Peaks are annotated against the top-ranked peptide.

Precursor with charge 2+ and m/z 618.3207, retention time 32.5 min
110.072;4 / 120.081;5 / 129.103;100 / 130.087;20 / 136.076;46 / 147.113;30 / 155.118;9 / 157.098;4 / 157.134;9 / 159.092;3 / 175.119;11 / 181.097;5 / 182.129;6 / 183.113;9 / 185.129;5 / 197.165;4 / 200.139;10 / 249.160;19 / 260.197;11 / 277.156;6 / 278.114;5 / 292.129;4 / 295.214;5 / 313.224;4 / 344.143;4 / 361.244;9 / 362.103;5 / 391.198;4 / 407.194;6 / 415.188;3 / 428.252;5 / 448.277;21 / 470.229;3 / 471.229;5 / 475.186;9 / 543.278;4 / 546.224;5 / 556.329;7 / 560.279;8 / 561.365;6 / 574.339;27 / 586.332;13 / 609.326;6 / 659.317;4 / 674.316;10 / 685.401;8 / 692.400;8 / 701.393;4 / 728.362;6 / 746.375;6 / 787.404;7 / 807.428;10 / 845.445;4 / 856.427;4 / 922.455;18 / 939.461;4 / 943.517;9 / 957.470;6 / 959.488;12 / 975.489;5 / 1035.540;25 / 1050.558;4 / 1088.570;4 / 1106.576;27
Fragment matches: 147.113 y1+, 407.194 y3+, 746.375 y6+, 845.445 y7+, 959.488 y8+, 277.156 b2+, 391.198 b3+, 129.103 y1-H2O+, 130.087 y1-NH3+, 728.362 y6-H2O+, 249.160 a2+, 471.229 int EPLM, 136.076 Y immonium
Best hit: IYNVEPLMEK - 0.99
Formula: C56H90N12O17S
Theoretical neutral mass: 1234.6268 Da
Precursor mass error: +0.1 ppm
Intensity explained: 39%
Backbone bonds with an ion: 5 of 9
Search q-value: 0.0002
From protein: WD repeat domain phosphoinositide-interacting protein 4 (WDR45, Q9Y484)
Position in protein: 31-40
Protein's organism: Homo sapiens
Residues whose order the peaks leave open: I1-Y2, E5-L7, M8-E9
Probable co-eluting peptide: KALDDMISTLK/2 at m/z 617.84, with 200.139 b2+, 260.197 y2+, 313.224 b3+, 361.244 y3+, 428.252 b4+, 448.277 y4+, 543.278 b5+, 561.365 y5+, 674.316 b6+, 692.400 y6+, 787.404 b7+, 807.428 y7+, 922.455 y8+, 975.489 b9+, 1035.540 y9+, 1088.570 b10+, 1106.576 y10+

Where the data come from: The sample material stems from Homo sapiens. Experimental condition: strain: HEK293T; material: cells; treatment: bait: NME4. Proteins were digested with trypsin. Spectra were recorded on Q Exactive HF using HCD fragmentation.